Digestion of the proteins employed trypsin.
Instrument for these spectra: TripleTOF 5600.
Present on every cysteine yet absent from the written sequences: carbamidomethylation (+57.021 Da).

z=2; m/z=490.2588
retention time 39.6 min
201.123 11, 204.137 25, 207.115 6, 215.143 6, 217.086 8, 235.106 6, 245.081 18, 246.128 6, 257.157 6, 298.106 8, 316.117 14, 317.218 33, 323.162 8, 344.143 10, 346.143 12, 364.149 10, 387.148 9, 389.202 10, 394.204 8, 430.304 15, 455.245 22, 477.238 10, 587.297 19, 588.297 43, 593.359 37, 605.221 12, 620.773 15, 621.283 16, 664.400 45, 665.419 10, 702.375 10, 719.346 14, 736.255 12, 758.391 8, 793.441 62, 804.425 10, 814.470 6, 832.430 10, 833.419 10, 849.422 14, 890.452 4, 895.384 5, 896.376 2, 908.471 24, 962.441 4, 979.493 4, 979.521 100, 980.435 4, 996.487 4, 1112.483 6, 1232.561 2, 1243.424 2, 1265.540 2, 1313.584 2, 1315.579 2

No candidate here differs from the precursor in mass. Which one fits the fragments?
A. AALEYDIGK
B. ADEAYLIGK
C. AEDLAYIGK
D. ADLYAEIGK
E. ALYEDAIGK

Option B. Count the b and y ions that match: 4 for A, 10 for B, 6 for C, 5 for D and 5 for E.

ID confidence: 99%
Identified fragments: 204.137 y2; 317.218 y3; 430.304 y4; 593.359 y5; 664.400 y6; 793.441 y7; 908.471 y8; 316.117 b3; 387.148 b4; 833.419 b8; 890.452 y8-H2O; 298.106 b3-H2O; 364.149 internal EAY